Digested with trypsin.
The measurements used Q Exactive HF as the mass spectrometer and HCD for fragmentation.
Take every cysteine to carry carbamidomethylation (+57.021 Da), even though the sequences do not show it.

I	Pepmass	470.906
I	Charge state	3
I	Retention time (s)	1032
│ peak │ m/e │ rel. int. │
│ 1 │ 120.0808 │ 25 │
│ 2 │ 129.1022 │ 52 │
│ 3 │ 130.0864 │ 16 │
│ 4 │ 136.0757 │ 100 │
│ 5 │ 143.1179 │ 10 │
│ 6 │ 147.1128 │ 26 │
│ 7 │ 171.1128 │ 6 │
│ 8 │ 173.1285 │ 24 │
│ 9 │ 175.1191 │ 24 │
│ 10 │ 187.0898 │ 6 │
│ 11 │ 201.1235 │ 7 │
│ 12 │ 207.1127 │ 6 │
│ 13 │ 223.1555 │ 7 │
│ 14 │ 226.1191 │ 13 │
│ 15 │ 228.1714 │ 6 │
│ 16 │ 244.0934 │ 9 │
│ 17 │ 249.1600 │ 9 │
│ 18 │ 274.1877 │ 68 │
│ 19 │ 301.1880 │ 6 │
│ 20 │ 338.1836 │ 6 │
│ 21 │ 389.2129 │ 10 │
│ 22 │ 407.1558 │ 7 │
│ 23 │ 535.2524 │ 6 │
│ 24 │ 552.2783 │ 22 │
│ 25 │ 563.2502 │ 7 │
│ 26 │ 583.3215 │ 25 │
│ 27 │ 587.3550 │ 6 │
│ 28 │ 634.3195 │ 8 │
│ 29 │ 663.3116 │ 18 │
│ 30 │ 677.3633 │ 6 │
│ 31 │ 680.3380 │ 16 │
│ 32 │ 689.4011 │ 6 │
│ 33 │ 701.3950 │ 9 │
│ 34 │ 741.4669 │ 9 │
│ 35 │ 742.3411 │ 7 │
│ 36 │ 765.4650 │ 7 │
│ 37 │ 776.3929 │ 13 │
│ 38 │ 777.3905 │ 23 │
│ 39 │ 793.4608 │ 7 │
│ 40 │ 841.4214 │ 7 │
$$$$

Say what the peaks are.
imm Y (136.0757); y1 (175.1191); internal PQ (226.1191); b2 (228.1714); internal NE (244.0934); y2 (274.1877); y3 (389.2129); internal NEY (407.1558); y8²⁺ (535.2524); y4 (552.2783); b5 (634.3195); y5-NH3 (663.3116); y5 (680.3380); y6 (777.3905); b7-H2O (841.4214)

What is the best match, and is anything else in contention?
VKNEYPQYDVR 0.99

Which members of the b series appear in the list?
b2 and b5.

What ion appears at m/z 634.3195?
The ion b5 accounts for m/z 634.3195: the first 5 residues (VKNEY), charge 1+.